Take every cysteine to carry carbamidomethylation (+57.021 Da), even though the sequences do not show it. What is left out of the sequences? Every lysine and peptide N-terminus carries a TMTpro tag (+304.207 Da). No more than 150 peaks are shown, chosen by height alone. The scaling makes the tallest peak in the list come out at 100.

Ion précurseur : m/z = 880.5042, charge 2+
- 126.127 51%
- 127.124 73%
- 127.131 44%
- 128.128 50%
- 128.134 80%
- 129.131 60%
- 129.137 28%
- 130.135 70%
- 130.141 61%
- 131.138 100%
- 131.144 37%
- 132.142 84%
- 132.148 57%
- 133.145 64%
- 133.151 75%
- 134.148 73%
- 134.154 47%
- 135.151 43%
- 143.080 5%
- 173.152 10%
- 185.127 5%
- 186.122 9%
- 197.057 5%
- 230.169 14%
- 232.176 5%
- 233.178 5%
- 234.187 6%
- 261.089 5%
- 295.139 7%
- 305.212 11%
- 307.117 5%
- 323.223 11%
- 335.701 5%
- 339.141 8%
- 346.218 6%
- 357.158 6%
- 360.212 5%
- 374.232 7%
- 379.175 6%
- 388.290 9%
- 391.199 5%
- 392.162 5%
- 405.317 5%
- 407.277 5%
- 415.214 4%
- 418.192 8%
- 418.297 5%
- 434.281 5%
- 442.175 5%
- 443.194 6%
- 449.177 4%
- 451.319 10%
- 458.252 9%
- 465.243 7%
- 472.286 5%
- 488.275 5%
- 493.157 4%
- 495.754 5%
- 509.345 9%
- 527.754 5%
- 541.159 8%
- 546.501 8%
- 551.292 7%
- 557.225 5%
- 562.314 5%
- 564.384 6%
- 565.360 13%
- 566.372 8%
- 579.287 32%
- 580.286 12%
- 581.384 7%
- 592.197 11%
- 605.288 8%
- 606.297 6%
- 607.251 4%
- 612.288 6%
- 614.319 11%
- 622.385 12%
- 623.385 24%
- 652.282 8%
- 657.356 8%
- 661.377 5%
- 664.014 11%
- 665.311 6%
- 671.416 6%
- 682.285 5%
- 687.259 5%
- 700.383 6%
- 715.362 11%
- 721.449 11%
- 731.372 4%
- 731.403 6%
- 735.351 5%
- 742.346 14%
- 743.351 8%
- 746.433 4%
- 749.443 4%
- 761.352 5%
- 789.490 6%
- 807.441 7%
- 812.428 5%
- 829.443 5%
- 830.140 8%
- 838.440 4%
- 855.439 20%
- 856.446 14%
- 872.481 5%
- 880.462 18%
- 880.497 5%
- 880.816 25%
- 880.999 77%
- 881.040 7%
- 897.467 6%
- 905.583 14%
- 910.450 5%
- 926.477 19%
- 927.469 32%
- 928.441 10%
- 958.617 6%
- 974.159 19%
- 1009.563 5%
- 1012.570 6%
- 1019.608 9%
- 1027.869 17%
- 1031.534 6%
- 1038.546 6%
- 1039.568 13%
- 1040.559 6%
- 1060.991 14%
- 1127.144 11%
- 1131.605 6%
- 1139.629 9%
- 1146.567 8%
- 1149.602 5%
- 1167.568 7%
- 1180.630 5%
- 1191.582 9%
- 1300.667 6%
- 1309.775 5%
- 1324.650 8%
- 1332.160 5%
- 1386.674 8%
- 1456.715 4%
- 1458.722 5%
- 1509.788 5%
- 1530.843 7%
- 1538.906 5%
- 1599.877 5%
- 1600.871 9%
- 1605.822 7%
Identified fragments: 126.127 = reporter ion, 127.124 = reporter ion, 127.131 = reporter ion, 128.128 = reporter ion, 128.134 = reporter ion, 129.131 = reporter ion, 129.137 = reporter ion, 130.135 = reporter ion, 130.141 = reporter ion, 131.138 = reporter ion, 131.144 = reporter ion, 132.142 = reporter ion, 132.148 = reporter ion, 133.145 = reporter ion, 133.151 = reporter ion, 134.148 = reporter ion, 134.154 = reporter ion, 135.151 = reporter ion, 305.212 = tag ion, 391.199 = int NYL, 451.319 = y1, 465.243 = b1, 551.292 = a2, 565.360 = y3, 579.287 = b2, 580.286 = b2 M+1, 622.385 = y4, 721.449 = y5, 742.346 = b3, 743.351 = b3 M+1, 855.439 = b4, 856.446 = b4 M+1, 905.583 = y7, 926.477 = b5, 1039.568 = b6
Best candidate: CNYLALVGGGK
Probability: 0.99
PTMs: only the fixed ones | Monoisotopic mass: 1758.9948 Da | Mass error: -0.5 ppm | Cleavages seen: 9 of 10 | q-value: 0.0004 | Protein match: WD repeat domain phosphoinositide-interacting protein 3 (WDR45B, Q5MNZ6) | Species: Homo sapiens | Observed mass: 1758.994 Da

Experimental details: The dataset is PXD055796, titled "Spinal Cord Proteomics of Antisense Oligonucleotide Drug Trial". The material is from Homo sapiens. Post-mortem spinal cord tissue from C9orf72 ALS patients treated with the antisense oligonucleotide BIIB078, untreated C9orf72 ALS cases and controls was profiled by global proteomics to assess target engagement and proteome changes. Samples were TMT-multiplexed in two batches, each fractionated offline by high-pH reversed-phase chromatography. Digestion: trypsin. The spectra come from Orbitrap Astral, and fragmentation was by HCD.